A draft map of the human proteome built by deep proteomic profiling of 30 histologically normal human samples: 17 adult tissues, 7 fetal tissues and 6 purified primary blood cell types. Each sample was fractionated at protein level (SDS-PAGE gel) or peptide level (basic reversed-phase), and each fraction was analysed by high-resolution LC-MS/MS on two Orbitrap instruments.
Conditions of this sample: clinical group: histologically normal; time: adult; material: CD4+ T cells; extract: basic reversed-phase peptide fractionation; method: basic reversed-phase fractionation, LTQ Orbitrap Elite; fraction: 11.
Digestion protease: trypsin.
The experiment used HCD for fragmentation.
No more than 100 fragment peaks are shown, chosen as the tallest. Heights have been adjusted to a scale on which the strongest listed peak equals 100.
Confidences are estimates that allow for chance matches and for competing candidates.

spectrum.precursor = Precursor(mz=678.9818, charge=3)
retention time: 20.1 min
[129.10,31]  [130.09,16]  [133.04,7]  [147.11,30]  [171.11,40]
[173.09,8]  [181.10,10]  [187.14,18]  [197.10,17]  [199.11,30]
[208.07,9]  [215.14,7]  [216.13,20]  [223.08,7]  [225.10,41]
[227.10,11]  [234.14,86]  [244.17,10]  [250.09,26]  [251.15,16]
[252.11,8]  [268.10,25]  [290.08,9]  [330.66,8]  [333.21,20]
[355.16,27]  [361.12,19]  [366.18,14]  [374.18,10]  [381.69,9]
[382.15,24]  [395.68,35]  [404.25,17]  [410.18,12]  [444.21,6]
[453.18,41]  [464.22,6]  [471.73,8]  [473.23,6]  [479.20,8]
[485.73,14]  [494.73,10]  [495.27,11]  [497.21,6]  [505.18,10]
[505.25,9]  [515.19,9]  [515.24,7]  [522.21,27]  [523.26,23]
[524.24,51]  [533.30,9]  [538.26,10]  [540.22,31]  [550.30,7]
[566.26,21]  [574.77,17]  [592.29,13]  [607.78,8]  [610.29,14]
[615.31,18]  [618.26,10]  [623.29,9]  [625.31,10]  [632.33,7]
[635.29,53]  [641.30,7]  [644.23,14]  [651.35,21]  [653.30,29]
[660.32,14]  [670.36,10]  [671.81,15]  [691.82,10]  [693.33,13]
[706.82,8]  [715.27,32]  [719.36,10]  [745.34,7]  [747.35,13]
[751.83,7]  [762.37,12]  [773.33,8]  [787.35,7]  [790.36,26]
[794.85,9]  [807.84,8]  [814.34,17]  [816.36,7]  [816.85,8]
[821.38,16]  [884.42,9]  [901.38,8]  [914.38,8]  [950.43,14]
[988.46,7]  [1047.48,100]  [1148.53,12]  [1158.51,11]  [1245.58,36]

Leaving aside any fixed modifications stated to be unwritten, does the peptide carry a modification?
The answer is yes: carbamylation on the N-terminus and carbamidomethylation on C13.

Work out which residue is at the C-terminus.
Lysine, i.e. K.

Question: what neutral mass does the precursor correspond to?
First m/z − 1.00728, then × 3: 2033.924 Da.

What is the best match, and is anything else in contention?
[+43.0058]-SHNASLHPTPEQC[+57.0215]EAVSK (confident, 99%)

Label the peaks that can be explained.
147.11: y1, 234.14: y2, 333.21: y3, 404.25: y4, 693.33: y6, 821.38: y7, 950.43: y8, 1047.48: y9, 524.24: y9++, 1148.53: y10, 574.77: y10++, 1245.58: y11, 623.29: y11++, 691.82: y12++, 884.42: y16++, 268.10: b2, 382.15: b3, 453.18: b4, 540.22: b5, 653.30: b6, 790.36: b7, 395.68: b7++, 444.21: b8++, 988.46: b9, 494.73: b9++, 607.78: b11++, 671.81: b12++, 751.83: b13++, 129.10: y1-H2O, 130.09: y1-NH3, 216.13: y2-H2O, 515.24: y9-H2O++, 566.26: y10-NH3++, 250.09: b2-H2O, 522.21: b5-H2O, 635.29: b6-H2O, 773.33: b7-NH3, 485.73: b9-H2O++, 807.84: b14-NH3++, 625.31: a6, 762.37: a7, 171.11: AV internal, 181.10: PT-H2O internal, 199.11: PT internal, 227.10: PE internal, 251.15: LH internal, 252.11: HN internal, 290.08: C[+57.0215]E internal, 355.16: PEQ internal, 361.12: C[+57.0215]EA internal, 410.18: HNAS internal, 515.19: PEQC[+57.0215] internal, 644.23: PEQC[+57.0215]E internal, 715.27: PEQC[+57.0215]EA internal, 133.04: imm(C(cam))

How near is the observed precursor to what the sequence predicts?
Error +0.5 ppm vs. calculated m/z 678.9814.

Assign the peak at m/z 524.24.
That peak, m/z 524.24, is y9++: the last 9 residues (PEQCEAVSK), charge 2+.

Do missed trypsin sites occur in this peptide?
Missed cleavages: none.

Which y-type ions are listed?
y1, y2, y3, y4, y6, y7, y8, y9, y10, y11, y12 and y16.